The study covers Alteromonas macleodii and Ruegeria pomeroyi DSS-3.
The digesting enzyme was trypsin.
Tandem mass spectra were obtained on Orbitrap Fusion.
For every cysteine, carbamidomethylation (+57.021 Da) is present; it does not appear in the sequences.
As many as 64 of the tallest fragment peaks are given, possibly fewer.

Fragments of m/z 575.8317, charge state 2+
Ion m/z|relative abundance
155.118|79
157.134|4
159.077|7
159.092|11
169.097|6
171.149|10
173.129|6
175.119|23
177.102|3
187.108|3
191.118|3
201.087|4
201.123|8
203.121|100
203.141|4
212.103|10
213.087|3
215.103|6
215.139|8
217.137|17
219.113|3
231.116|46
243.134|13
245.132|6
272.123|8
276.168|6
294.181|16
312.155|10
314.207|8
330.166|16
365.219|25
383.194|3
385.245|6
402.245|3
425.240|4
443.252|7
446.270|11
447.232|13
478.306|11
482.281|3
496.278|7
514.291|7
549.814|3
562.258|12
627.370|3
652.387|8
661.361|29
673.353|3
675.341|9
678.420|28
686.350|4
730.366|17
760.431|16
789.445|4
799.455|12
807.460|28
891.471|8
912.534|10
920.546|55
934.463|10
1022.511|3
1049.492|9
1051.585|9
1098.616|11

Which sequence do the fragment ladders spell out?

Precursor record: m/z 575.8317 | charge 2+ | neutral mass 1149.649 Da.

The y ladder begins at 19.018 (water plus a proton) and is read from the C-terminus:
y2 294.181: +275.163 = possibly F + K (order not shown)
y3 365.219: +71.038 = A
y4 478.306: +113.087 = L/I
y6 678.420: +200.114 = possibly L/I + S, or T + V (order not shown)
y7 807.460: +129.040 = E
y8 920.546: +113.086 = L/I
y9 1051.585: +131.039 = M
Step from the last y ion to MH+: 99.07 = V

b series, N-terminal residue first, counted from a proton (1.007):
b2 231.116: +230.109 = possibly E + T, or M + V (order not shown)
b(n) 673.353: +442.237 = unidentified residues

That gives VMLE{200.114}LA{275.163}; these steps do not settle the rest. Any L could be I.

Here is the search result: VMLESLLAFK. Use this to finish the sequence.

200.114: SL, 200.116 by calculation
275.163: FK, 275.163 by calculation
Peptide mass: 1149.647 Da (calculated).

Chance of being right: 99%
Peak identities:
  294.181 y2
  365.219 y3
  478.306 y4
  678.420 y6
  807.460 y7
  920.546 y8
  1051.585 y9
  231.116 b2
  673.353 b6
  276.168 y2-H2O
  789.445 y7-H2O
  203.121 a2
  312.155 internal LES-H2O
  314.207 internal SLL
  330.166 internal LES
  385.245 internal SLLA
  443.252 internal LESL
Likely interfering peptide: ASAAETVWLFGLHAVR, 3+, precursor 576.65. Ions: b2 159.077, y1 175.119, y4 482.281, y6 652.387, y7 799.455, y9 1098.616